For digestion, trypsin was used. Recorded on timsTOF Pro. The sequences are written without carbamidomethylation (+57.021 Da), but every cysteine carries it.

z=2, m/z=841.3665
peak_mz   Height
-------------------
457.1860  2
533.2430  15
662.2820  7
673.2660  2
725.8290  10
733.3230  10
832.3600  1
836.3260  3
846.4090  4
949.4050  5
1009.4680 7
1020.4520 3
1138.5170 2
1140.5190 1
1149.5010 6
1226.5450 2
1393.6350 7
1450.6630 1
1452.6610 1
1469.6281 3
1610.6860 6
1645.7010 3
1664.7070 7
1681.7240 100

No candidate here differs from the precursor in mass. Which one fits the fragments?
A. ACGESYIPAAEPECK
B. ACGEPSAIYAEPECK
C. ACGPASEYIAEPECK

Best fit: C
The b and y ions that match come to 10 for A, 12 for B and 16 for C.

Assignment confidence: 0.99
Assignments:
- b5, 457.19
- y4, 533.24
- y5, 662.28
- b7, 673.27
- y13++, 725.83
- y6, 733.32
- precursor-H2O++, 832.36
- b8, 836.33
- y7, 846.41
- b9, 949.41
- y8, 1009.47
- b10, 1020.45
- y9, 1138.52
- b11, 1149.50
- y12, 1393.64
- y13, 1450.66
- y14, 1610.69
- precursor, 1681.72